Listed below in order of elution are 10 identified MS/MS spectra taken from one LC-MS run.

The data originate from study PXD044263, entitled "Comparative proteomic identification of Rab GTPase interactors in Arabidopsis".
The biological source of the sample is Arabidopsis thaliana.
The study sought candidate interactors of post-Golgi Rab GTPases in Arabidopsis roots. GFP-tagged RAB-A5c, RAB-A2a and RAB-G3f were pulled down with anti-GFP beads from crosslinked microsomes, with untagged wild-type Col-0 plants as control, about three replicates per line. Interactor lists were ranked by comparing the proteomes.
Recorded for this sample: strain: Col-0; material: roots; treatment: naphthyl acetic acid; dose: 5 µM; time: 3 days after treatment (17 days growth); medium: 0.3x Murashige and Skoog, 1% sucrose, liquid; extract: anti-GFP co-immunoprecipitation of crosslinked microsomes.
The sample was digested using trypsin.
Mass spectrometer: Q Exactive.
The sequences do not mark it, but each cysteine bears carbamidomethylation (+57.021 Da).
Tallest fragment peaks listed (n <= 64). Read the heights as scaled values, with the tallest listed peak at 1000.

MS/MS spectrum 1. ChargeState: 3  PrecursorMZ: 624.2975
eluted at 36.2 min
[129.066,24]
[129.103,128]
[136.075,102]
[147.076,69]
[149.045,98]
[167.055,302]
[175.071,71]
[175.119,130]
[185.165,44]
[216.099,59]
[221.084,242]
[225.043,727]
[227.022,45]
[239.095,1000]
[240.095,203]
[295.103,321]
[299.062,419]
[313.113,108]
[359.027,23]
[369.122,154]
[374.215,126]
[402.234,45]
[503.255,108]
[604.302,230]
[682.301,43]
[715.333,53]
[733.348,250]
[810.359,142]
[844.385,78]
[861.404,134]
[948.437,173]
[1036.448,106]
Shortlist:
- SSTDKYQISQETEAQR - 0.99
Fragment matches: Y immonium (136.075), a2+ (147.076), b2+ (175.071), y1+ (175.119), y3+ (374.215), y4+ (503.255), y5+ (604.302), b6+ (682.301), y6-H2O+ (715.333), y6+ (733.348), b7+ (810.359), y7-NH3+ (844.385), y7+ (861.404), y8+ (948.437)

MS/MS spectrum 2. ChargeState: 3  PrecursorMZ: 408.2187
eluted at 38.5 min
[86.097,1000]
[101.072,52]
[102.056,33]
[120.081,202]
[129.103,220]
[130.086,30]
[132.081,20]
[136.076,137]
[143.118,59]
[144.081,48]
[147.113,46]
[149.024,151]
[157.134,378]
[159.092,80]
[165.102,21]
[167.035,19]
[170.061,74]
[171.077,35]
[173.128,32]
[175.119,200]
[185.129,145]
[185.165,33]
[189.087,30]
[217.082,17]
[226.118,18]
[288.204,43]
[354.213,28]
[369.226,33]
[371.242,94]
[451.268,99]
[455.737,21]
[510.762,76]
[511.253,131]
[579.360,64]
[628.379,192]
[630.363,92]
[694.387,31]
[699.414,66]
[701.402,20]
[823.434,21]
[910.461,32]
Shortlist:
- ALQSEDKYLR - 0.99
Fragment matches: L/I immonium (86.097), Q immonium (101.072), E immonium (102.056), Y immonium (136.076), a2+ (157.134), y1+ (175.119), b2+ (185.129), internal SE-CO (189.087), internal SE (217.082), y2+ (288.204), y3+ (451.268), y7++ (455.737), y8-H2O++ (510.762), b5-H2O+ (511.253), y4+ (579.360), y5+ (694.387), y6+ (823.434), y7+ (910.461)

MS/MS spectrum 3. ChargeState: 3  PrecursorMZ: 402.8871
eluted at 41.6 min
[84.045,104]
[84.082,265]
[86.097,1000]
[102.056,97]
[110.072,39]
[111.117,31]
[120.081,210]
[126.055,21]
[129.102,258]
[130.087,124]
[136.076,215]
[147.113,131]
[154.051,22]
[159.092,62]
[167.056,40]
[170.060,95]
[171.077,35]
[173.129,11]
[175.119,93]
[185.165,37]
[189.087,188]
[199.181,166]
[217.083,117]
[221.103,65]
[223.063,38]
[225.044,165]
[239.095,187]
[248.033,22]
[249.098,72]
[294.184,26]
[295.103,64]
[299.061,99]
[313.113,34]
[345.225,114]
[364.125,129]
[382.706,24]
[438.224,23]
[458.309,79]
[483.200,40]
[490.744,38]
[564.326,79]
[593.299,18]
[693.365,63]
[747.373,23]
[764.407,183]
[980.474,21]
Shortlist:
- LLSEAENRFK - 0.99
Fragment matches: E-H2O immonium (84.045), K-NH3 immonium (84.082), L/I immonium (86.097), E immonium (102.056), F immonium (120.081), y1-H2O+ (129.102), y1-NH3+ (130.087), y1+ (147.113), internal SE-CO (189.087), a2+ (199.181), internal SE (217.083), y2+ (294.184), y6++ (382.706), y7-H2O++ (438.224), y8++ (490.744), y4+ (564.326), y5+ (693.365), y6-NH3+ (747.373), y6+ (764.407), y8+ (980.474)

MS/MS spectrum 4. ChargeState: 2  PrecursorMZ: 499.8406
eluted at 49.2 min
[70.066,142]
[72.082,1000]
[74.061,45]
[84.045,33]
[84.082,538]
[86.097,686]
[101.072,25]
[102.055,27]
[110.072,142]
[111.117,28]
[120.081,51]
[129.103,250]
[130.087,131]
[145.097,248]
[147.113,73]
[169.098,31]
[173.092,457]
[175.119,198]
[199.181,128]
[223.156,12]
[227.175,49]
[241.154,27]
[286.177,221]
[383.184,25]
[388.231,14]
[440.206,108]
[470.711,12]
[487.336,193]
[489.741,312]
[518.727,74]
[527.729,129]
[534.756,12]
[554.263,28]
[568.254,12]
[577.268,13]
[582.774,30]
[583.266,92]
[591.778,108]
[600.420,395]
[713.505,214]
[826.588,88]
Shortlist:
- TALIIAIKR - 0.99
Fragment matches: a1+ (74.061), K-NH3 immonium (84.082), L/I immonium (86.097), a2+ (145.097), b2+ (173.092), y1+ (175.119), internal LI-CO (199.181), internal LI (227.175), b3+ (286.177), y4+ (487.336), y5+ (600.420), y6+ (713.505), y7+ (826.588)

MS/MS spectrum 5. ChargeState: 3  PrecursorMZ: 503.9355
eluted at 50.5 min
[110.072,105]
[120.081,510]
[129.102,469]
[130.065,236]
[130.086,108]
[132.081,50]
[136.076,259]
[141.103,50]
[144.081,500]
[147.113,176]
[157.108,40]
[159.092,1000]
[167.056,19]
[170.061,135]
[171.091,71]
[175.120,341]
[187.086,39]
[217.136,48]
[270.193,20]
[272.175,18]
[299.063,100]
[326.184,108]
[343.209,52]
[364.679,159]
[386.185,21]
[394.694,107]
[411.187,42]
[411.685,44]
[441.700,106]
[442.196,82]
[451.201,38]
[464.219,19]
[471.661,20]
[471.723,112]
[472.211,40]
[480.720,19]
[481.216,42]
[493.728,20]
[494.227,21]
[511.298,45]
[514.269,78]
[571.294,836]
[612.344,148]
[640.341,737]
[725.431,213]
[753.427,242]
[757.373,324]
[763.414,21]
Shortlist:
- RIPSGELWGGNPAR - 0.99
Fragment matches: y1-H2O+ (157.108), W immonium (159.092), y1+ (175.120), b2+ (270.193), y3-NH3+ (326.184), y3+ (343.209), b5+ (511.298), y5+ (514.269), y6+ (571.294), a6+ (612.344), b6+ (640.341), a7+ (725.431), b7+ (753.427), y7+ (757.373)

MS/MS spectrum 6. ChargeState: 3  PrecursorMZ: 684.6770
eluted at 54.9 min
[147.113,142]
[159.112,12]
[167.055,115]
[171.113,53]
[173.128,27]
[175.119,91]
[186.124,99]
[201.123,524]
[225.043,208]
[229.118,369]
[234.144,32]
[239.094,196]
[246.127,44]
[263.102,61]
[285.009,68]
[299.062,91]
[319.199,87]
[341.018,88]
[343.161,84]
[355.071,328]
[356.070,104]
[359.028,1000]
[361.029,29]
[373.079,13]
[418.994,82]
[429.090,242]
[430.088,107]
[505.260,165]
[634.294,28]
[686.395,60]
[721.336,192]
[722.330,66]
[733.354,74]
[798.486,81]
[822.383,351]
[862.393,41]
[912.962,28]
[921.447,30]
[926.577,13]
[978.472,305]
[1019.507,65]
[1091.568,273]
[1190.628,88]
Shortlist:
- VEFDEGGKVIGVTSEGETAK - 0.99
Fragment matches: y1+ (147.113), internal IG (171.113), internal GK (186.124), a2+ (201.123), b2+ (229.118), internal FD (263.102), y3+ (319.199), y5+ (505.260), y6+ (634.294), y7+ (721.336), y8+ (822.383), b8+ (862.393), y9+ (921.447), y10+ (978.472), y11+ (1091.568), y12+ (1190.628)

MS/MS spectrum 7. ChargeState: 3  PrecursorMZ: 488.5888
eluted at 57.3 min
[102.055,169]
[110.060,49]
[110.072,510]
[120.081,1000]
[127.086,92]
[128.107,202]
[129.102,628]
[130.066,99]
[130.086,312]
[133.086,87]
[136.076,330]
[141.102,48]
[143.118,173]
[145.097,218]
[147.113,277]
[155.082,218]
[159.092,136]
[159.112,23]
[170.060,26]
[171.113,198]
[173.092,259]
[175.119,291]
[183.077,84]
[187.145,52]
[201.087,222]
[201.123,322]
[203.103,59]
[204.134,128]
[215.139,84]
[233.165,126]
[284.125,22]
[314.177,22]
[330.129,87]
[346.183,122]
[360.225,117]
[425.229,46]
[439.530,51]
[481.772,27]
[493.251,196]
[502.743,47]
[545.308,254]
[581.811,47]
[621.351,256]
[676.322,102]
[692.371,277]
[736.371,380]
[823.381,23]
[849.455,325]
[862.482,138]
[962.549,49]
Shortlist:
- ATEAEILDKFGNR - 0.99
Fragment matches: E immonium (102.055), F immonium (120.081), a2+ (145.097), b2-H2O+ (155.082), b2+ (173.092), y1+ (175.119), b3-H2O+ (284.125), internal EAE (330.129), y3+ (346.183), y7++ (425.229), y8++ (481.772), y4+ (493.251), y10++ (581.811), y5+ (621.351), y6+ (736.371), y7+ (849.455), y8+ (962.549)

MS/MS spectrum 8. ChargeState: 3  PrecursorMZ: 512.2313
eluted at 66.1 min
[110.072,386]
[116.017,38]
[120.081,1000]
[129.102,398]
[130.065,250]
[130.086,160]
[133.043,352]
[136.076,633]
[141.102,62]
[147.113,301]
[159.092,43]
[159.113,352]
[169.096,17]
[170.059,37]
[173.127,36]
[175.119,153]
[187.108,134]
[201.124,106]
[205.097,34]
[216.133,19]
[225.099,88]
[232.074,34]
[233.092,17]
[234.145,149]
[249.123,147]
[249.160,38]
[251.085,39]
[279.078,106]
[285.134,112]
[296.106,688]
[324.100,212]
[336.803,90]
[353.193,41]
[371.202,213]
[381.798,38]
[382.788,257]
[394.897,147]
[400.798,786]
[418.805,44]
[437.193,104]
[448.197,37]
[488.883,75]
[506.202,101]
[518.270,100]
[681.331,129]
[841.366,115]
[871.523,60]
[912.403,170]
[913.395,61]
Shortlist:
- CYLSVACYFHSK - 0.99
Fragment matches: H immonium (110.072), F immonium (120.081), y1-H2O+ (129.102), y1-NH3+ (130.086), a1+ (133.043), Y immonium (136.076), y1+ (147.113), internal SV-CO (159.113), internal SV-H2O (169.096), internal LS-CO (173.127), internal SV (187.108), internal LS (201.124), y2-H2O+ (216.133), internal HS (225.099), internal AC (232.074), y2+ (234.145), internal FH (285.134), a2+ (296.106), b2+ (324.100), y3-H2O+ (353.193), y3+ (371.202), b3+ (437.193), y7-NH3++ (448.197), b4-H2O+ (506.202), y4+ (518.270), y5+ (681.331), y6+ (841.366), y7+ (912.403)

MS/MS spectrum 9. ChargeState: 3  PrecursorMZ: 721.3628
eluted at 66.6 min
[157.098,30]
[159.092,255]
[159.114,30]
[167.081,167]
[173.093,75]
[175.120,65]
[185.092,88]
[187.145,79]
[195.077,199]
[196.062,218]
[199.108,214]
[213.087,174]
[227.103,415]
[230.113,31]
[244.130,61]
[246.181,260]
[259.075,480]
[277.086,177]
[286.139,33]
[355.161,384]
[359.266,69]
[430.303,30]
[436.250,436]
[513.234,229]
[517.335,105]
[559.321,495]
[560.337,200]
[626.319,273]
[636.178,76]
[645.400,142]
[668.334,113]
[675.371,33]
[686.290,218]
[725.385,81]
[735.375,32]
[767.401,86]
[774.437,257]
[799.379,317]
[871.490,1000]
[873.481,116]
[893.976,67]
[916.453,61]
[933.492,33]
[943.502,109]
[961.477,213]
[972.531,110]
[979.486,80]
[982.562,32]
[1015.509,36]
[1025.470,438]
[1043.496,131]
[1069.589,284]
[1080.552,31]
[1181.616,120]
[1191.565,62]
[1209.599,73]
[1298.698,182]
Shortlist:
- EM(+15.99)VGDRLPEFTPEQSALVK - 0.99
Fragment matches: internal VG (157.098), internal TP (199.108), b2-CH4SO+ (213.087), internal PE (227.103), y2+ (246.181), b2-H2O+ (259.075), b2+ (277.086), internal PEQ (355.161), y3+ (359.266), y4+ (430.303), y8++ (436.250), internal PEQSA (513.234), y5+ (517.335), internal PEQSAL (626.319), y6+ (645.400), b6-H2O+ (686.290), y7+ (774.437), b7-H2O+ (799.379), y8+ (871.490), y16++ (893.976), y17++ (943.502), y9+ (972.531), b9-CH4SO+ (979.486), b9-H2O+ (1025.470)

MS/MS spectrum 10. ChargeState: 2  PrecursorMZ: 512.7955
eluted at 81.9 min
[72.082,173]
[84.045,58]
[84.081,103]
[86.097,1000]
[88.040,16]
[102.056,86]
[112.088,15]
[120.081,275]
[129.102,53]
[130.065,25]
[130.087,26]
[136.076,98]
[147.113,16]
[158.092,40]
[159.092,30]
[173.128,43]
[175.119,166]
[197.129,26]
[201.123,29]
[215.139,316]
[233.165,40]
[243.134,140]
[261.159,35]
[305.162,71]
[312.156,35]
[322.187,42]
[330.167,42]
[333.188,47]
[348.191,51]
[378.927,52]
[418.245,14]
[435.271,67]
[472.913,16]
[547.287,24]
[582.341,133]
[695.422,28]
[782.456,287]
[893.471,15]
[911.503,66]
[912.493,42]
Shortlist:
- LESLFLFR - 0.99
Fragment matches: E-H2O immonium (84.045), L/I immonium (86.097), E immonium (102.056), R-NH3 immonium (112.088), F immonium (120.081), y1-NH3+ (158.092), internal SL-CO (173.128), y1+ (175.119), internal SL (201.123), a2+ (215.139), internal LF-CO (233.165), b2+ (243.134), internal LF (261.159), y2-NH3+ (305.162), b3-H2O+ (312.156), y2+ (322.187), b3+ (330.167), internal SLF (348.191), y3-NH3+ (418.245), y3+ (435.271), y4+ (582.341), y5+ (695.422), y6+ (782.456), y7+ (911.503)